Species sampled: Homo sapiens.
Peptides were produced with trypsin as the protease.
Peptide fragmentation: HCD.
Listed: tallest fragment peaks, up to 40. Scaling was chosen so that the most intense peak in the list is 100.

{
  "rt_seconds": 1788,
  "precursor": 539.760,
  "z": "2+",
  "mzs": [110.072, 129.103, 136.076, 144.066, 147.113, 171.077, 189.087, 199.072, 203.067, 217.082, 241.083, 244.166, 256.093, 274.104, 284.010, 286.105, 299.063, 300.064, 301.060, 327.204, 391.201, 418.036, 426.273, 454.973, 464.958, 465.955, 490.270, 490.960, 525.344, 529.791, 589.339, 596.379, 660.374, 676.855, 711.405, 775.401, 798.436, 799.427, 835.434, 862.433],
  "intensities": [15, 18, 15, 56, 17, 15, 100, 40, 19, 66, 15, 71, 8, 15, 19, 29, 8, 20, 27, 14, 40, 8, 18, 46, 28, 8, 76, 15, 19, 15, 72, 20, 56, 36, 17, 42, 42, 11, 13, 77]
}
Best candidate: DTSDAVVM[Oxidation]PK
Probability: 0.99
Chemical formula: C44H75N11O18S
Calculated mass: 1077.5012 Da
Backbone bonds with an ion: 8 of 9
From protein: Cytoplasmic dynein 2 intermediate chain 1 (DYNC2I1, Q8WVS4)
Position in protein: 573-582
Stretches of unproven order: D1-T2
Marked peaks: [(129.103, "y1-H2O+"), (147.113, "y1+"), (189.087, "a2+"), (199.072, "b2-H2O+"), (203.067, "int. SD"), (217.082, "b2+"), (244.166, "y2+"), (256.093, "int. SDA-H2O"), (274.104, "int. SDA"), (286.105, "b3-H2O+"), (327.204, "y3-CH4SO+"), (391.201, "y3+"), (426.273, "y4-CH4SO+"), (490.270, "y4+"), (589.339, "y5+"), (596.379, "y6-CH4SO+"), (660.374, "y6+"), (711.405, "y7-CH4SO+"), (775.401, "y7+"), (798.436, "y8-CH4SO+"), (862.433, "y8+")]